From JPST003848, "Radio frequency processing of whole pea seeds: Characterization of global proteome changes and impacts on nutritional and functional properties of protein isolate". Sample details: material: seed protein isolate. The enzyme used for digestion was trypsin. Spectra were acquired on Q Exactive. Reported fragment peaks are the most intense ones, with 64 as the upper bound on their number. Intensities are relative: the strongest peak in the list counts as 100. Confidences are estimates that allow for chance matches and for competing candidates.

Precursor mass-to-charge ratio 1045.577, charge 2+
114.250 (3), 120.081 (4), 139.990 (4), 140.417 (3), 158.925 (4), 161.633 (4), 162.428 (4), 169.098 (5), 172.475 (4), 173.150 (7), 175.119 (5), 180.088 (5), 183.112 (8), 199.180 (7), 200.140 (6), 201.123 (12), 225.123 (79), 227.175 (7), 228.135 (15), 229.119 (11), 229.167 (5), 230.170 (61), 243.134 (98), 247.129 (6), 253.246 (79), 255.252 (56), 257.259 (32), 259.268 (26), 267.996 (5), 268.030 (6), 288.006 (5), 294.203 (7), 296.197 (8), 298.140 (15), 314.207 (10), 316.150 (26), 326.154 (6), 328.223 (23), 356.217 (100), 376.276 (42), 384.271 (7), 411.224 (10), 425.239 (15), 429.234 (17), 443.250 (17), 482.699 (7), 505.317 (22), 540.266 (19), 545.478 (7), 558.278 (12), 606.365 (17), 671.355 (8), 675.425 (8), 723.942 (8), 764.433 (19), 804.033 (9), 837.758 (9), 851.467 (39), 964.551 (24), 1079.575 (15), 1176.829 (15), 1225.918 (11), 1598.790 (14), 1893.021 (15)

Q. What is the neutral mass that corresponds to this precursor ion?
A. The calculation (m/z − 1.00728) × 2 returns 2089.139 Da.

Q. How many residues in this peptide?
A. It has 17 residues.

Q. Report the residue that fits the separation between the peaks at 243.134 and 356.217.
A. The difference is 113.083, which corresponds to leucine or isoleucine (L/I), residue mass 113.084.

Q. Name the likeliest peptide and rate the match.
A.
  [Acetyl]-SLLSDLINLDLSGTTEK[TMT6plex] (99%)

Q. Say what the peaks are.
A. y1 +K[TMT6plex] 376.276, y2 +E 505.317, y3 +T 606.365, y5 +GT 764.433, y6 +S 851.467, y7 +L 964.551, y8 +D 1079.575, b2 +[Acetyl]-SL 243.134, b3 +L 356.217, b4 +S 443.250, b5 +D 558.278, b6 +L 671.355, b2-18 225.123, b4-18 425.239, b5-18 540.266, a3 328.223, LS-18 internal 183.112, LL-28 internal 199.180, IN-28 internal 200.140, LS internal 201.123, LL internal 227.175, IN internal 228.135, DL internal 229.119, LLS-18 internal 296.197, LSD-18 internal 298.140, LLS internal 314.207, LSD internal 316.150, LLSD internal 429.234, whole tag 230.170

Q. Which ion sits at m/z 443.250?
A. You are looking at b4 at m/z 443.250, which corresponds to the first 4 residues (SLLS), charge 1+.

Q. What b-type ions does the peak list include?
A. b2, b3, b4, b5 and b6.

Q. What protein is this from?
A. Glutamine synthetase (gs, A1IVX1, Pisum sativum), residues 2 to 18 (shared; other genes: 1).

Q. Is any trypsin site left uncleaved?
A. Zero.